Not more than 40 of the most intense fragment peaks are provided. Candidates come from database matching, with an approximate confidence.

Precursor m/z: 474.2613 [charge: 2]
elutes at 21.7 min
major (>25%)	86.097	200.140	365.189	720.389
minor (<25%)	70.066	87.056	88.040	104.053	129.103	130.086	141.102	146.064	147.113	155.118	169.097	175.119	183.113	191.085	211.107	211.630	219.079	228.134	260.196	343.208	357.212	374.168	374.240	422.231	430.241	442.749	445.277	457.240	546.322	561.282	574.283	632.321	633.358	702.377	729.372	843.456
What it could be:
1. NLSSTANLK (confidence 0.99)
Modified residues: none; Elemental formula: C39H70N12O15; Monoisotopic mass: 946.5084 Da; Explained intensity: 57%; Backbone bonds with an ion: 7 of 8; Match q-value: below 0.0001; Protein match: Titin (Ttn, A2ASS6); Protein's organism: Mus musculus
Identified fragments:
86.097 imm. L/I
87.056 a1
129.103 y1-H2O
130.086 y1-NH3
147.113 y1
200.140 a2
211.107 b2-NH3
228.134 b2
260.196 y2
357.212 y3-NH3
374.168 internal STAN
374.240 y3
445.277 y4
546.322 y5
574.283 b6
633.358 y6
702.377 y7-H2O
720.389 y7

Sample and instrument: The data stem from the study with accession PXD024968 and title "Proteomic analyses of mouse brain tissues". Source organism: Mus musculus. The protease used was trypsin. Mass spectrometer: Q Exactive HF. Fragmentation method: HCD.